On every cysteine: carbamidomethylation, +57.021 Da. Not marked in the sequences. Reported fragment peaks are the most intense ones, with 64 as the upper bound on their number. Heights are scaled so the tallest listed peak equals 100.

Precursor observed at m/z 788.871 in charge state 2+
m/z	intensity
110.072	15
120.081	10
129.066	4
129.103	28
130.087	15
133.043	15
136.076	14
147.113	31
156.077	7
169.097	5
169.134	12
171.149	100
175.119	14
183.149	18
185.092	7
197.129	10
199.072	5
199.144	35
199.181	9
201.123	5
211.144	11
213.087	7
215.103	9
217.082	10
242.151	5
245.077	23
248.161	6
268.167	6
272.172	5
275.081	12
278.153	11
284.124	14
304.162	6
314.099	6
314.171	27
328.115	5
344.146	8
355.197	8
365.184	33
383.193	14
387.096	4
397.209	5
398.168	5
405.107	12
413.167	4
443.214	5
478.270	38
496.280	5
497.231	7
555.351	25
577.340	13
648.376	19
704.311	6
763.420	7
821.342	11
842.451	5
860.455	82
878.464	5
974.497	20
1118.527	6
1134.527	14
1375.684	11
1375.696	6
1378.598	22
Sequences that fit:
1. VVDECNPDAVLSMK, 99%
Modified residues: only the fixed ones
Calculated mass: 1575.7273 Da
Matched intensity: 70%
Neutral mass: 1575.727 Da
Order not shown by the fragments: P7-D8
Marked peaks: 147.113 y1, 278.153 y2, 365.184 y3, 478.270 y4, 577.340 y5, 648.376 y6, 860.455 y8, 974.497 y9, 1134.527 y10, 1378.598 y12, 199.144 b2, 314.171 b3, 443.214 b4, 129.103 y1-H2O, 130.087 y1-NH3, 842.451 y8-H2O, 171.149 a2, 185.092 internal-PD-CO, 201.123 internal-LS, 213.087 internal-PD, 215.103 internal-VD, 217.082 internal-DE-CO, 245.077 internal-DE, 275.081 internal-CN, 284.124 internal-PDA, 344.146 internal-VDE, 383.193 internal-PDAV, 387.096 internal-DEC-H2O, 398.168 internal-NPDA, 405.107 internal-DEC, 496.280 internal-PDAVL, 133.043 imm. C(cam)

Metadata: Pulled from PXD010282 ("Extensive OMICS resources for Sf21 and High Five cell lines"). Species listed for the study: Spodoptera frugiperda and Trichoplusia ni. Sample conditions: strain: Sf21; material: cells; extract: tryptic peptides, high pH reversed-phase prefractionated; method: MaxQuant Andromeda peak list, HCD FTMS. For digestion, trypsin was used. Where isotope peaks gave a fragment's charge, it was converted to its singly charged m/z.